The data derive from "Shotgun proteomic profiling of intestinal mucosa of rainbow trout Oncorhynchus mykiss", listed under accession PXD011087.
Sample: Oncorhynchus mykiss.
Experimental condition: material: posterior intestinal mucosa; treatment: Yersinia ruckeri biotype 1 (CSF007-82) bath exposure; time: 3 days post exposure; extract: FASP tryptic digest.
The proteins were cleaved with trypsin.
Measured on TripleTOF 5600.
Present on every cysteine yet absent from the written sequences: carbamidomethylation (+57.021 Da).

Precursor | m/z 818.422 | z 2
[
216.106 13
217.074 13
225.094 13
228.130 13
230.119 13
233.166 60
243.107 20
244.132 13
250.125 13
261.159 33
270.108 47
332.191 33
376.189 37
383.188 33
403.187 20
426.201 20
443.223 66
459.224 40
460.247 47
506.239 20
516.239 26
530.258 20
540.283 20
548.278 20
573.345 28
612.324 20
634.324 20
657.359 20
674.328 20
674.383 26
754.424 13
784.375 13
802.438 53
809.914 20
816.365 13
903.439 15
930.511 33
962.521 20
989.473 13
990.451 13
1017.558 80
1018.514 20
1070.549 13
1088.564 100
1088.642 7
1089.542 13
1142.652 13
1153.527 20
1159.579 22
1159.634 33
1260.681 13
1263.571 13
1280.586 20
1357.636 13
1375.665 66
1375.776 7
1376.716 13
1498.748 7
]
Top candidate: FLDTAASQQTIQNAK (secure)
Mods: none
Monoisotopic mass: 1634.8264 Da
Share of listed intensity explained: 52%
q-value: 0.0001
Residues the ladder does not order: F1-L2, T4-A5, A6-S7, N13-K15
Peak annotations:
332.191: y3
460.247: y4
573.345: y5
674.383: y6
802.438: y7
930.511: y8
1088.564: y10
1375.665: y13
261.159: b2
376.189: b3
548.278: b5
443.223: y4-NH3
657.359: y6-NH3
1070.549: y10-H2O
459.224: b4-H2O
530.258: b5-H2O
1159.579: b11-NH3
233.166: a2
809.914: parent-NH3(2+)
243.107: internal QN